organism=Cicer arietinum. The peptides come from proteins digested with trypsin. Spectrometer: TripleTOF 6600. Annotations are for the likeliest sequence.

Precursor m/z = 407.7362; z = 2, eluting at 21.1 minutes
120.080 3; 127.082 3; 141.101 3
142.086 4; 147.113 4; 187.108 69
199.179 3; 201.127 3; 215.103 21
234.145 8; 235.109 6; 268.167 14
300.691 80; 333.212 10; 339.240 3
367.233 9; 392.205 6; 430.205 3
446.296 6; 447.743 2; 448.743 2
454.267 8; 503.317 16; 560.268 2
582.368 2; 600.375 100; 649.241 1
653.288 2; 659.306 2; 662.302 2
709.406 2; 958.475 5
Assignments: {"147.113": "y1", "234.145": "y2", "333.212": "y3", "446.296": "y4", "503.317": "y5", "600.375": "y6", "300.691": "y6(2+)", "215.103": "b2", "582.368": "y6-18", "187.108": "a2", "268.167": "int PGI", "367.233": "int VPGI", "454.267": "int PGIVS"}
Potential peptides:
#1 DVPGIVSK (99%)
Mods: none
Mass error: -2.2 ppm
Backbone bonds with an ion: 6 of 7
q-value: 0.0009
Measured neutral mass: 813.458 Da